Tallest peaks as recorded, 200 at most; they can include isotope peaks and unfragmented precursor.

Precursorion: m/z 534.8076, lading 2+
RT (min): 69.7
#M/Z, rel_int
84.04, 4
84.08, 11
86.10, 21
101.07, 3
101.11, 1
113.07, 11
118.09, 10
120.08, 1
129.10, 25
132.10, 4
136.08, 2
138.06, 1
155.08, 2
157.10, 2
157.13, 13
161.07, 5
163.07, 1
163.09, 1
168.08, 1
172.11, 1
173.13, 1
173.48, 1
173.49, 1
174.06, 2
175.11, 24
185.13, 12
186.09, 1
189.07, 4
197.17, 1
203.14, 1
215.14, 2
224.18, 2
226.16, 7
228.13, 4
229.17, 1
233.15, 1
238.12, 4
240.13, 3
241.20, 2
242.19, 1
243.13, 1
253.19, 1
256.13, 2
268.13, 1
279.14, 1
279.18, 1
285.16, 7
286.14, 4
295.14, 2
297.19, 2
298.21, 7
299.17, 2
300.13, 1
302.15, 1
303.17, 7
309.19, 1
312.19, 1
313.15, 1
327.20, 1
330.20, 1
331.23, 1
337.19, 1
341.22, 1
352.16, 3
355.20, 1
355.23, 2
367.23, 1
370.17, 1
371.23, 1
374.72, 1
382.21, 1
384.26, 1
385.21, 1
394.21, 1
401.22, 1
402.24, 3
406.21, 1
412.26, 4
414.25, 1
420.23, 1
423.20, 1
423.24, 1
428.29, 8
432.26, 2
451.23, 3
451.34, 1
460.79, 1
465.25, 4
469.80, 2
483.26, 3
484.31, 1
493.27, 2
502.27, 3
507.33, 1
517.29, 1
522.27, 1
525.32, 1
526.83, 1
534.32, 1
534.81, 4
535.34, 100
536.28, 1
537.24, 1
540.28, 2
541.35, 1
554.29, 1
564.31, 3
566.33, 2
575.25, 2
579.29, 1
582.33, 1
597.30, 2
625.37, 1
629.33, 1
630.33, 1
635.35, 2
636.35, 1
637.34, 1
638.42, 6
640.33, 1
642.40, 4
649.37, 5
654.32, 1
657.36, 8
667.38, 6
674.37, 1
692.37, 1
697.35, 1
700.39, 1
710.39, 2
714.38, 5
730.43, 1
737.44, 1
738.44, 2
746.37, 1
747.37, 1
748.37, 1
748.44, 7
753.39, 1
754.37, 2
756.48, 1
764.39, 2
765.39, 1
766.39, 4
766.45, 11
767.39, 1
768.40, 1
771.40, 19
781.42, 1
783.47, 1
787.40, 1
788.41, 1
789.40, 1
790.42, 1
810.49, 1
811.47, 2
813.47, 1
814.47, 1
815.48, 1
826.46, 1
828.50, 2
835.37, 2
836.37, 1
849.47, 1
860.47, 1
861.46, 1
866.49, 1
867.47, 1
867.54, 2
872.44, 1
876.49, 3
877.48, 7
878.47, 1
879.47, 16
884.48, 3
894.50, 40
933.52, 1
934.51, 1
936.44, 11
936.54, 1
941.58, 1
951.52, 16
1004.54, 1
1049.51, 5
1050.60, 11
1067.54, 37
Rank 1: AILGGPGTVQGV (confident)
Mods: none; Molecular formula: C47H81N13O15; Calculated monoisotopic mass: 1067.5975 Da; Precursor mass error: +2.9 ppm; Explained intensity: 41%; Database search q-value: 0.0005; Species: Homo sapiens; Neutral mass: 1067.601 Da; Order taken from the database: A1-I2, P6-G7
Ions assigned: y1 (118.09); y2 (175.11); y3 (303.17); y4 (402.24); y7 (657.36); y8 (714.38); y9 (771.40); y10 (884.48); b2 (185.13); b3 (298.21); b4 (355.23); b5 (412.26); b7 (566.33); b8 (667.38); b9 (766.45); b10 (894.50); b11 (951.52); y2-H2O (157.10); y3-H2O (285.16); y3-NH3 (286.14); y4-NH3 (385.21); y7-NH3 (640.33); y8-NH3 (697.35); y9-H2O (753.39); y9-NH3 (754.37); b8-H2O (649.37); b9-H2O (748.44); b10-H2O (876.49); b10-NH3 (877.48); b11-H2O (933.52); a2 (157.13); a5 (384.26); precursor++ (534.81); int(GP) (155.08); int(QG) (186.09); int(VQ) (228.13); int(PGT-H2O) (238.12); int(PGT) (256.13); int(GPGT) (313.15); int(ILGG) (341.22); int(PGTV) (355.20); int(PGTVQ) (483.26); int(PGTVQG) (540.28); Q-NH3 immonium (84.04); L/I immonium (86.10); Q immonium (101.07)
Probably co-isolated: GMLEKIDM[+15.9949]I (2+, m/z 533.27): y1 (132.10); b2 (189.07); y2 (279.14); b3 (302.15); y5 (635.35); y6 (764.39); b7 (787.40)

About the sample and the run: The sample is from Homo sapiens. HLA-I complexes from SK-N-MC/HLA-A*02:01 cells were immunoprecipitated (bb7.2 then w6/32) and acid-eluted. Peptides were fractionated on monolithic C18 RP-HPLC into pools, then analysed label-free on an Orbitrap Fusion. Sample conditions: run type: fraction series; strain: SK-N-MC expressing HLA-A*02:01; material: cells; health: Ewing sarcoma; treatment: untreated; extract: HLA class I peptides (bb7.2 immunoprecipitation); fraction: 9. The analysis was done without digesting the sample with a protease. Which instrument? Orbitrap Fusion.